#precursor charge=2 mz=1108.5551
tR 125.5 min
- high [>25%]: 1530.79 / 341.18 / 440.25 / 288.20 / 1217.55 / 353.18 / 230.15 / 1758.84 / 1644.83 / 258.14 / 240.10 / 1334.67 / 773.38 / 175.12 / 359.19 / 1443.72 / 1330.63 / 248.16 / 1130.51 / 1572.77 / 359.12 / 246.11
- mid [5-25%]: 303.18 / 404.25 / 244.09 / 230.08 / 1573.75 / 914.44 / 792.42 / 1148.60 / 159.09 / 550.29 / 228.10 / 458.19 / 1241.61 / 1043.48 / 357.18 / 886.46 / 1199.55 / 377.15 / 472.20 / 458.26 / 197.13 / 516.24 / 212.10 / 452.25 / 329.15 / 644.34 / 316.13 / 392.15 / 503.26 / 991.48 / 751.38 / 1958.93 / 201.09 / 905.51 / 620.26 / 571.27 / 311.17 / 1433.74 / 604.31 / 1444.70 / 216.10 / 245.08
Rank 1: (cam)-TVTVWELISSEYFTAEQR
Match confidence: low
Precursor neutral mass: 2215.096 Da
Peak annotations: y1 at 175.12; y2 at 303.18; y4 at 503.26; y5 at 604.31; y6 at 751.38; y7 at 914.44; y8 at 1043.48; y9 at 1130.51; y10 at 1217.55; y11 at 1330.63; y12 at 1443.72; y13 at 1572.77; y14 at 1758.84; y16 at 1958.93; b2 at 258.14; b3 at 359.19; b4 at 458.26; b5 at 644.34; b6 at 773.38; b7 at 886.46; y10-H2O at 1199.55; b3-H2O at 341.18; b4-H2O at 440.25; a2 at 230.15; internal AE at 201.09; internal WE at 316.13; internal AEQ at 329.15; internal TVWE at 516.24; imm W at 159.09

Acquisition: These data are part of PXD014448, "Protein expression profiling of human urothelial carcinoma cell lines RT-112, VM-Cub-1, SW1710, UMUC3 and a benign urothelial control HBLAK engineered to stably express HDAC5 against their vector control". The sample was sourced from Homo sapiens. The study examines how stable lentiviral overexpression of HDAC5 changes the proteome of four urothelial carcinoma cell lines (RT112, VM-Cub-1, SW1710, UM-UC-3), each compared with its vector-only control. A benign immortalized urothelial cell line (HBLAK) with vector only was included as a non-cancerous reference. Proteins were proteolysed with trypsin. Spectra were acquired by HCD fragmentation; the instrument was Q Exactive.